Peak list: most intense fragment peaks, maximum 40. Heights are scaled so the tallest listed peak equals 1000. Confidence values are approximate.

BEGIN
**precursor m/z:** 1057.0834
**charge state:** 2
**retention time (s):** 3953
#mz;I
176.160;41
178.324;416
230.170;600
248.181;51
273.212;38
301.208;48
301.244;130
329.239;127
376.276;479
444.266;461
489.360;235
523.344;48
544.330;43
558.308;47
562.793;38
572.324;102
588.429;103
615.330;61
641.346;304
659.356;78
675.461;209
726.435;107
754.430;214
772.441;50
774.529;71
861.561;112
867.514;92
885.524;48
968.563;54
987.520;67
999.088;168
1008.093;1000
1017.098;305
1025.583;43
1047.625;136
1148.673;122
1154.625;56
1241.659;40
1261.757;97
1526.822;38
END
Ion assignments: y(1) +K[TMT6plex] = 376.276; y(2) +I = 489.360; y(3) +V = 588.429; y(4) +S = 675.461; y(5) +V = 774.529; y(6) +S = 861.561; y(8) +GE = 1047.625; y(9) +T = 1148.673; y(10) +L = 1261.757; b(1) +[TMT6plex]-V = 329.239; b(2) +D = 444.266; b(3) +Q = 572.324; b(4)-H3PO4 = 641.346; b(5)-H3PO4 = 754.430; b(6)-H3PO4 = 867.514; b(7)-H3PO4 = 968.563; b(8)-H3PO4 = 1025.583; b(9)-H3PO4 = 1154.625; b(10)-H3PO4 = 1241.659; b(13)-H3PO4 = 1526.822; a(1) = 301.244; a(3) = 544.330; parent-H3PO4 2+ = 1008.093; tag ion = 230.170
Hits:
1. [TMT6plex]-VDQS[Phospho]ILTGESVSVIK[TMT6plex]	85%
2. [TMT6plex]-VDQSILT[Phospho]GESVSVIK[TMT6plex]	10%
Mods: a TMT 6/10/11-plex tag on the N-terminus, phosphorylation on S4 and a TMT 6/10/11-plex tag on K15 | Formula: C84[13C]8H160N19[15N]2O32P | Explained intensity: 75% | Bonds covered: 12 of 14 | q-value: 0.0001 | Stretches of unproven order: S4-I5, G8-E9

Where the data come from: Sample: Mus musculus. Conditions of this sample: strain: C57BL/6J; material: quadriceps muscle; extract: TiO2 phosphopeptide enrichment (acetyl-lysine flow-through); sex: male; mixed groups: young, aged, aged + Corylin, pooled reference. Digestion: trypsin. Instrument of acquisition: Orbitrap Fusion Lumos.